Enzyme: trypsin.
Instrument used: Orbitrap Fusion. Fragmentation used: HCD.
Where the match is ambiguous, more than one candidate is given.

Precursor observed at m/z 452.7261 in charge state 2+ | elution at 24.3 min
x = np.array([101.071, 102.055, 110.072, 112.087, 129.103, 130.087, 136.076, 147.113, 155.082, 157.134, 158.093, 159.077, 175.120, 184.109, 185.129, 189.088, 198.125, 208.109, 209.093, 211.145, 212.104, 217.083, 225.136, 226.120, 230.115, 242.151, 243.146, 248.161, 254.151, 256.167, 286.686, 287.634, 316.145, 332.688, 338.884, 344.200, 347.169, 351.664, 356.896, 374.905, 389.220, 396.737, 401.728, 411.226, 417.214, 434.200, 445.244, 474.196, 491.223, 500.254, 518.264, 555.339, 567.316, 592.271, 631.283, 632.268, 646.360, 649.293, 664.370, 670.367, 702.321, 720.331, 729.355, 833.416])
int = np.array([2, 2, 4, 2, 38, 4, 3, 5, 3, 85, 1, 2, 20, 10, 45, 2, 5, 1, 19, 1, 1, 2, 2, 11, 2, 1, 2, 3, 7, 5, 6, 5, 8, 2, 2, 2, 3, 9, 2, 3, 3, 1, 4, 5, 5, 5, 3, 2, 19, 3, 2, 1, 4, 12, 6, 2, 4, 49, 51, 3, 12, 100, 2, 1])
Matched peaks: {"y1": 175.120, "y3": 347.169, "y4": 434.200, "y5": 491.223, "y6": 592.271, "y7": 649.293, "y8": 720.331, "y9": 833.416, "y9++": 417.214, "b2": 185.129, "b3": 256.167, "y1-NH3": 158.093, "y5-NH3": 474.196, "y6-H2O++": 287.634, "y7-H2O": 631.283, "y7-NH3": 632.268, "y7-H2O++": 316.145, "y8-H2O": 702.321, "y8-H2O++": 351.664, "a2": 157.134, "internal GT": 159.077, "internal AGT-H2O": 212.104, "internal AGT": 230.115, "internal LAG": 242.151, "R-NH3 immonium": 112.087}
Likeliest peptide: ALAGTGSGDR - 0.99
Formula: C35H61N13O15 | Mass error: -3.7 ppm | Backbone bonds with an ion: 8 of 9 | Residues the ladder does not order: G8-D9